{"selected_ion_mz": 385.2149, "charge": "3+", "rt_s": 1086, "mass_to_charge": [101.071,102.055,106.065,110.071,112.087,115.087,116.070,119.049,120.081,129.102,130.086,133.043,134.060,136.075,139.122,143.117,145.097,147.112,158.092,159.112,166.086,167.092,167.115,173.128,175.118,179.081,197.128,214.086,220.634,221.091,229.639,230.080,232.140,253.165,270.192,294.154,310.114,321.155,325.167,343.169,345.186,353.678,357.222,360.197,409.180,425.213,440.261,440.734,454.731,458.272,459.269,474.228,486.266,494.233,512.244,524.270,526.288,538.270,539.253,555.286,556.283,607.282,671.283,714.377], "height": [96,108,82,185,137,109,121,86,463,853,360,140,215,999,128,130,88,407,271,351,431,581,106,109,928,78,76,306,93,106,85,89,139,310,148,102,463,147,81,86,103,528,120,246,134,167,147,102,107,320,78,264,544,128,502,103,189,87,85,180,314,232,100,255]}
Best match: LRSEIDH[Carbamidomethyl]VK
Conf.: 0.90
PTMs: carbamidomethylation on H7; Formula: C49H84N16O16; Calculated mass: 1152.6251 Da; Precursor error: -1.9 ppm; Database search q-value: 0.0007; Order not fixed by the main ion series: L1-R2
Fragment assignments: 147.112 y1; 440.261 y3; 220.634 y3++; 555.286 y4; 270.192 b2; 357.222 b3; 486.266 b4; 714.377 b6; 454.731 b7++; 129.102 y1-H2O; 130.086 y1-NH3; 253.165 b2-NH3; 458.272 a4; 102.055 imm(E); 110.071 imm(H); 112.087 imm(R-NH3)

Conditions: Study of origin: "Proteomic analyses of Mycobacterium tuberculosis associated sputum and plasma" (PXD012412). Species in the dataset: Mycobacterium tuberculosis and Homo sapiens. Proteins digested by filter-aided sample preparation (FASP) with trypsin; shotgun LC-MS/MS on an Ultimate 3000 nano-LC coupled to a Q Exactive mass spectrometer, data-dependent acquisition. Sample conditions: extract: FASP tryptic digest. Peptides were generated by digestion with trypsin. Instrument: Q Exactive; fragmentation: HCD.